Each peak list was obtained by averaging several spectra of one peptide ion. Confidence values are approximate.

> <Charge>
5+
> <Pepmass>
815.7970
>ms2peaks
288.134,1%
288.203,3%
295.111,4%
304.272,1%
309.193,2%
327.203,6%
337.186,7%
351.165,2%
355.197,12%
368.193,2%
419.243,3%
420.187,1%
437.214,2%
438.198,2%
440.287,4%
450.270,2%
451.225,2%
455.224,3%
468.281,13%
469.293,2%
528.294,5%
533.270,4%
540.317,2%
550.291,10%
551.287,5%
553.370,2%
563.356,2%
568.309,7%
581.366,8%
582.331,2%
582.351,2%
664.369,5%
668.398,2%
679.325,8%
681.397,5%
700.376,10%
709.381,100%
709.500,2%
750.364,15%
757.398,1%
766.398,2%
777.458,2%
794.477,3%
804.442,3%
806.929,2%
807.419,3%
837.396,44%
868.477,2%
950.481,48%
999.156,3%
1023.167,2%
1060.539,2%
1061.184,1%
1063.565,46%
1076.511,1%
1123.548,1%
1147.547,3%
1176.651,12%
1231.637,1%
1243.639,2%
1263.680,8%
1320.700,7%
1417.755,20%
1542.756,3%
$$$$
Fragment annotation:
y4 528.29
y6 +YL 804.44
y11 1231.64
y21 3+ 807.42
y26 3+ 999.16
b2 +YM 295.11
Ranked matches:
1. YMLSLTWNAPMEAFTEKDQFFHGVGVDGVYLPFHK	low, 60%
2. another sequence or form	low, 40%

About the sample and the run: Taxonomy: Escherichia coli. Fragmentation mode: HCD.